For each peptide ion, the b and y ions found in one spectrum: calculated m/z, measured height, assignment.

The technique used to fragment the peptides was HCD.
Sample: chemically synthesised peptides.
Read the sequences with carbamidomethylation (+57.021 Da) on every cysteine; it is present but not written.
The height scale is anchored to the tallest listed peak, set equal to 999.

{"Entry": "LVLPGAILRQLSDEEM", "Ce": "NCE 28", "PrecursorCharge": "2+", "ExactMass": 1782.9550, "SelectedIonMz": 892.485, "peaks": {"150.058": [54, "y1"], "213.160": [648, "b2"], "279.101": [62, "y2"], "326.244": [153, "b3"], "408.144": [28, "y3"], "423.297": [10, "b4"], "480.318": [8, "b5"], "523.170": [18, "y4"], "531.345": [2, "b10++"], "551.355": [44, "b6"], "610.202": [54, "y5"], "631.403": [3, "b12++"], "664.439": [34, "b7"], "688.917": [9, "b13++"], "723.287": [14, "y6"], "729.867": [999, "y13++"], "753.438": [23, "b14++"], "777.523": [9, "b8"], "786.409": [273, "y14++"], "817.959": [22, "b15++"], "851.345": [12, "y7"], "933.624": [23, "b9"], "1007.446": [58, "y8"], "1061.683": [20, "b10"], "1120.530": [77, "y9"], "1174.767": [89, "b11"], "1233.614": [44, "y10"], "1261.799": [31, "b12"], "1304.651": [21, "y11"], "1361.673": [52, "y12"], "1376.826": [29, "b13"], "1458.726": [422, "y13"], "1505.869": [38, "b14"], "1571.810": [48, "y14"], "1634.911": [5, "b15"]}}

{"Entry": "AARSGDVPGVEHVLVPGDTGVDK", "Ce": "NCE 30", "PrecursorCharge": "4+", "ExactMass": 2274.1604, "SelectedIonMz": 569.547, "peaks": {"147.113": [98, "y1"], "260.142": [17, "y5++"], "262.140": [78, "y2"], "279.635": [50, "b6++"], "299.183": [28, "b3"], "329.169": [38, "b7++"], "394.693": [983, "y8++"], "418.230": [72, "y4"], "425.886": [19, "b13+++"], "443.236": [22, "b5"], "444.227": [33, "y9++"], "519.277": [194, "y5"], "520.262": [156, "b11++"], "540.286": [81, "y16+++"], "558.263": [999, "b6"], "586.304": [44, "b18+++"], "588.791": [504, "b12++"], "618.833": [21, "y12++"], "634.304": [84, "y6"], "638.326": [700, "b13++"], "657.331": [679, "b7"], "683.354": [90, "y13++"], "691.326": [299, "y7"], "694.868": [755, "b14++"], "710.359": [17, "b22+++"], "744.402": [396, "b15++"], "754.384": [28, "b8"], "761.399": [79, "y15++"], "788.378": [996, "y8"], "809.925": [434, "y16++"], "811.406": [36, "b9"], "887.447": [84, "y9"], "910.474": [35, "b10"], "1000.531": [94, "y10"], "1039.517": [111, "b11"], "1099.599": [43, "y11"]}}

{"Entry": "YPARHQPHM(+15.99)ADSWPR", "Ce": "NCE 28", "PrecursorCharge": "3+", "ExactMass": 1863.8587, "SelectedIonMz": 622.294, "peaks": {"175.119": [173, "y1"], "261.123": [224, "b2"], "272.172": [171, "y2"], "377.193": [261, "b6++"], "494.249": [579, "b8++"], "508.224": [177, "y8++"], "545.283": [796, "y4"], "556.751": [830, "y9++"], "567.767": [349, "b9++"], "625.320": [246, "b5"], "660.799": [603, "b11++"], "731.347": [372, "y6"], "753.379": [999, "b6"], "802.879": [357, "y13++"], "851.405": [376, "y14++"], "878.383": [507, "y7"], "1015.441": [153, "y8"]}}

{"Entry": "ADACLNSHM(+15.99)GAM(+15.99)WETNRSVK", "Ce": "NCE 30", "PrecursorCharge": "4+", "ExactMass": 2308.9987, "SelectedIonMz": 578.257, "peaks": {"147.113": [291, "y1"], "187.071": [923, "b2"], "258.108": [139, "b3"], "352.706": [76, "y6++"], "418.139": [85, "b4"], "510.267": [107, "y8++"], "555.921": [164, "y14+++"], "593.935": [428, "y15+++"], "631.630": [861, "y16+++"], "684.973": [913, "y17+++"], "704.405": [189, "y6"], "708.652": [999, "y18+++"], "721.332": [113, "y12++"], "746.995": [342, "y19+++"], "789.861": [250, "y13++"], "890.399": [347, "y15++"], "946.941": [228, "y16++"]}}

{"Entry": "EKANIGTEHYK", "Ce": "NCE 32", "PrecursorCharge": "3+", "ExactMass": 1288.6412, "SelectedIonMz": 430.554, "peaks": {"147.113": [390, "y1"], "224.121": [105, "y3++"], "258.145": [54, "b2"], "310.176": [496, "y2"], "329.182": [76, "b3"], "339.166": [119, "y5++"], "367.677": [107, "y6++"], "443.225": [213, "b4"], "447.235": [499, "y3"], "572.275": [66, "b10++"], "677.325": [418, "y5"], "714.378": [75, "b7"], "734.347": [999, "y6"], "847.431": [107, "y7"]}}

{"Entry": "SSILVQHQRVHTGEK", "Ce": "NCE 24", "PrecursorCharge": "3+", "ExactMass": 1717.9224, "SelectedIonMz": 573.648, "peaks": {"147.113": [46, "y1"], "175.071": [100, "b2"], "288.155": [139, "b3"], "401.239": [95, "b4"], "434.225": [19, "y4"], "477.759": [71, "y8++"], "500.308": [26, "b5"], "525.296": [21, "b9++"], "546.289": [106, "y9++"], "571.283": [17, "y5"], "574.830": [10, "b10++"], "610.318": [277, "y10++"], "643.360": [23, "b11++"], "659.852": [666, "y11++"], "716.394": [999, "y12++"], "722.394": [18, "b13++"], "765.425": [30, "b7"], "772.936": [377, "y13++"], "786.916": [102, "b14++"], "816.452": [35, "y14++"]}}

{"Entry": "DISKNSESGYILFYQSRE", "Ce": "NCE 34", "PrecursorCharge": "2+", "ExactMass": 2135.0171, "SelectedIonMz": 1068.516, "peaks": {"148.060": [191, "y1"], "229.118": [349, "b2"], "316.150": [163, "b3"], "391.194": [282, "y3"], "519.252": [468, "y4"], "558.288": [390, "b5"], "682.315": [932, "y5"], "829.384": [999, "y6"], "910.944": [166, "y15++"], "942.468": [915, "y7"], "954.460": [163, "y16++"], "1055.552": [434, "y8"], "1218.615": [234, "y9"], "1275.637": [432, "y10"], "1362.669": [536, "y11"], "1491.711": [142, "y12"]}}

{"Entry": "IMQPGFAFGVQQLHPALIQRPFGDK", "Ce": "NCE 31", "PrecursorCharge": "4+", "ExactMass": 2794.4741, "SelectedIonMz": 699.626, "peaks": {"147.113": [127, "y1"], "245.132": [400, "b2"], "373.190": [659, "b3"], "563.282": [49, "y5"], "583.325": [53, "y15+++"], "616.348": [82, "y16+++"], "621.354": [406, "y11++"], "635.355": [198, "y17+++"], "674.333": [37, "b6"], "684.378": [304, "y18+++"], "689.883": [187, "y12++"], "708.057": [120, "y19+++"], "719.383": [27, "y6"], "745.370": [42, "b7"], "746.425": [110, "y13++"], "776.087": [33, "y21+++"], "808.438": [999, "y22+++"], "810.454": [185, "y14++"], "845.454": [250, "b23+++"], "847.442": [54, "y7"], "874.484": [220, "y15++"], "924.018": [77, "y16++"], "952.529": [494, "y17++"], "960.526": [37, "y8"], "1026.063": [415, "y18++"], "1061.581": [226, "y19++"], "1073.610": [40, "y9"], "1135.116": [85, "y20++"], "1163.626": [96, "y21++"], "1241.700": [255, "y11"], "1378.759": [41, "y12"]}}

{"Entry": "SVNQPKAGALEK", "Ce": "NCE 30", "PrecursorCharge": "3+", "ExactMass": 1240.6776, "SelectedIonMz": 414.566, "peaks": {"147.113": [218, "y1"], "187.108": [204, "b2"], "276.155": [108, "y2"], "389.239": [24, "y3"], "407.245": [279, "y8++"], "460.277": [16, "y4"], "517.298": [105, "y5"], "528.296": [461, "y10++"], "577.830": [84, "y11++"], "588.335": [281, "y6"], "716.430": [84, "y7"], "813.483": [999, "y8"]}}

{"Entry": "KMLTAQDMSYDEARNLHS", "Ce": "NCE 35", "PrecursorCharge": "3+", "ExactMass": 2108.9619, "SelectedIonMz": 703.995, "peaks": {"243.109": [999, "y2"], "260.143": [288, "b2"], "349.191": [153, "y6++"], "356.193": [149, "y3"], "373.227": [348, "b3"], "471.225": [182, "y8++"], "545.312": [126, "b5"], "552.757": [80, "y9++"], "596.273": [139, "y10++"], "626.337": [106, "y5"], "661.793": [94, "y11++"], "673.370": [92, "b6"], "697.374": [412, "y6"], "719.307": [96, "y12++"], "783.336": [114, "y13++"], "788.397": [335, "b7"], "818.855": [150, "y14++"], "826.417": [551, "y7"], "869.378": [246, "y15++"], "877.895": [300, "b15++"], "919.438": [101, "b8"], "925.921": [135, "y16++"], "934.438": [177, "b16++"], "941.444": [565, "y8"], "1104.507": [444, "y9"], "1191.539": [609, "y10"], "1322.579": [219, "y11"], "1437.606": [173, "y12"]}}

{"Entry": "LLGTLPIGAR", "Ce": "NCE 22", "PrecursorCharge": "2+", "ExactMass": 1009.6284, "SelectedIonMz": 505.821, "peaks": {"175.119": [68, "y1"], "227.175": [516, "b2"], "257.161": [51, "y5++"], "284.197": [79, "b3"], "385.245": [144, "b4"], "449.279": [83, "y9++"], "498.329": [142, "b5"], "513.314": [678, "y5"], "626.398": [126, "y6"], "727.446": [60, "y7"], "784.468": [999, "y8"], "897.552": [45, "y9"]}}

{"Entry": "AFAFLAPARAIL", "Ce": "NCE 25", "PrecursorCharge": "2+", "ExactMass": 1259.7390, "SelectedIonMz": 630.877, "peaks": {"132.102": [17, "y1"], "219.113": [263, "b2"], "245.186": [20, "y2"], "290.150": [377, "b3"], "320.711": [18, "y6++"], "356.229": [10, "y7++"], "412.771": [7, "y8++"], "437.218": [180, "b4"], "472.324": [12, "y4"], "473.269": [23, "b9++"], "486.305": [21, "y9++"], "508.787": [94, "b10++"], "521.824": [12, "y10++"], "543.361": [6, "y5"], "550.302": [206, "b5"], "565.329": [20, "b11++"], "621.340": [190, "b6"], "640.414": [999, "y6"], "711.451": [808, "y7"], "824.535": [490, "y8"], "945.531": [21, "b9"], "971.604": [239, "y9"], "1016.568": [110, "b10"], "1042.641": [159, "y10"], "1129.652": [25, "b11"]}}